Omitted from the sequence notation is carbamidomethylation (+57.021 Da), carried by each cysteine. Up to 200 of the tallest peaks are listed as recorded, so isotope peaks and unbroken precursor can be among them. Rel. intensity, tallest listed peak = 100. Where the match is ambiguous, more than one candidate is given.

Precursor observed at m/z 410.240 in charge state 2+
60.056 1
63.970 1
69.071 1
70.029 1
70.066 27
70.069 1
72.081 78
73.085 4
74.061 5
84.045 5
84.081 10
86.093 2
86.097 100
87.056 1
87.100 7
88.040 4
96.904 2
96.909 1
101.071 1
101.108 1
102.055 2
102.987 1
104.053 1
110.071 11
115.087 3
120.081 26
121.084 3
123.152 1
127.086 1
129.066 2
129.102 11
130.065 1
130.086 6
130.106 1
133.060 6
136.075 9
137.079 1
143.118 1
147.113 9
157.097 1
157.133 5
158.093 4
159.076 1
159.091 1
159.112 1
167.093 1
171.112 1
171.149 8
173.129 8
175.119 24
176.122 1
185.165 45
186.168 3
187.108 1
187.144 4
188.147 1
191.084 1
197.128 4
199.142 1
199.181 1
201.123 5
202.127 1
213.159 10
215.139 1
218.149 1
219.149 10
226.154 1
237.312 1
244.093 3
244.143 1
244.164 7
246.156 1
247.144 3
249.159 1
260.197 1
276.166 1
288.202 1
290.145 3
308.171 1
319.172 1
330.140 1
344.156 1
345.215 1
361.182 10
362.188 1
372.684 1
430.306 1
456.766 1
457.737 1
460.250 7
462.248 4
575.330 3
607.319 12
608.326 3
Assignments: y1 +R at 175.119, y2 +D at 290.145, y3 +A at 361.182, y4 +V at 460.250, y5 +F at 607.319, b2 +LV at 213.159, y1-NH3 at 158.093, y3-NH3 at 344.156, a2 at 185.165, internal-VA-CO at 143.118, internal-VA at 171.112, internal-VF-CO at 219.149, internal-VF at 247.144, imm V at 72.081, imm L/I at 86.097, imm D at 88.040, imm F at 120.081, imm V isotope at 73.085, imm L/I isotope at 87.100, imm F isotope at 121.084, y1 isotope at 176.122, a2 isotope at 186.168, y3 isotope at 362.188, y5 isotope at 608.326
Leading candidate: LVFVADR
Probability: 95%
Runners-up: n/a
PTMs: none | Molecular formula: C38H62N10O10 | Cleavages seen: 5 of 6 | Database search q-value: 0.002 | Order not fixed by the main ion series: L1-V2

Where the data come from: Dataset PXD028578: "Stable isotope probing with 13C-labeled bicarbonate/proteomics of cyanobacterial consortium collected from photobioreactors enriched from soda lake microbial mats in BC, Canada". Sample details: organism: cyanobacterial consortium (Candidatus Phormidium alkaliphilum with heterotrophic bacteria); material: cell pellet; treatment: 13C-bicarbonate (2% 13C); setting: stirred photobioreactor, 16:8 h light:dark. Digestion protease: trypsin. Spectra were recorded on Q Exactive using HCD fragmentation.